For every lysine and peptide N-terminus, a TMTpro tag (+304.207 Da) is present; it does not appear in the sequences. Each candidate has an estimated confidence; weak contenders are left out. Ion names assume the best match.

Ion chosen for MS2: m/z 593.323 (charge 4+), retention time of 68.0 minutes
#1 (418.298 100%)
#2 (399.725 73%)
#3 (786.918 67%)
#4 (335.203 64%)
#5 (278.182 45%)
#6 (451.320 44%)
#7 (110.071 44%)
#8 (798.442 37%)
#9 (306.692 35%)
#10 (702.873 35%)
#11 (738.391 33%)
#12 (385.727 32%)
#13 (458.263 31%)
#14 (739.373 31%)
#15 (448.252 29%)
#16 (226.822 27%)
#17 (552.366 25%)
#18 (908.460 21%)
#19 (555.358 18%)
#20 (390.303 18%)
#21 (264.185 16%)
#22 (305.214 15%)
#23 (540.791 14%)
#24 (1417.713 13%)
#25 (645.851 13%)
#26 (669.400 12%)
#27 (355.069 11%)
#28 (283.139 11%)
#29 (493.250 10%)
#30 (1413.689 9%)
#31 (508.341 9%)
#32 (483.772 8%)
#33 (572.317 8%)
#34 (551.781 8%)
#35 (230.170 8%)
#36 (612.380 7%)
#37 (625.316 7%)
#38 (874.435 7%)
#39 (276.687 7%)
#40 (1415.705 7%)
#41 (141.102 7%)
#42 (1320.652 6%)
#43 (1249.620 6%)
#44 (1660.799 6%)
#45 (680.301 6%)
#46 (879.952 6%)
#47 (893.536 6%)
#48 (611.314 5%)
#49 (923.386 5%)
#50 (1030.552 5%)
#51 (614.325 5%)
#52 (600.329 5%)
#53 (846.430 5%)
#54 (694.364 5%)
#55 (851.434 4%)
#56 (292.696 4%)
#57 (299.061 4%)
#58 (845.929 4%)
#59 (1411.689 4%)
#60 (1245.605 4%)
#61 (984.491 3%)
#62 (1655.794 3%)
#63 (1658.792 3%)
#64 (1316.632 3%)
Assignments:
| m/z | ion |
|---|---|
| 418.298 | b1 |
| 399.725 | b5++ |
| 786.918 | y13++ |
| 335.203 | b4++ |
| 278.182 | b2++ |
| 451.320 | y1 |
| 110.071 | immonium H |
| 798.442 | b5 |
| 306.692 | b3++ |
| 702.873 | y11++ |
| 738.391 | y12++ |
| 739.373 | b11++ |
| 448.252 | b6++ |
| 552.366 | y2 |
| 908.460 | y16++ |
| 555.358 | b2 |
| 390.303 | a1 |
| 305.214 | intact tag |
| 540.791 | b8++ |
| 645.851 | y10++ |
| 669.400 | b4 |
| 283.139 | int(PAN) |
| 483.772 | b7++ |
| 572.317 | y9++ |
| 612.380 | b3 |
| 874.435 | b15++ |
| 276.687 | y2++ |
| 680.301 | int(PANFLD(na)) |
| 879.952 | y15++ |
| 893.536 | y7 |
| 1030.552 | y8 |
| 614.325 | b9++ |
| 846.430 | b14++ iso1 |
| 694.364 | y11-NH3++ |
| 851.434 | y14++ |
| 845.929 | b14++ |
Proposed sequence: LHGGEPANFLDVGGGATK plus a sodium ion in place of a proton (+21.982 Da), site not determined (90%)

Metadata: Digest: trypsin. Spectra were acquired on Orbitrap Fusion Lumos.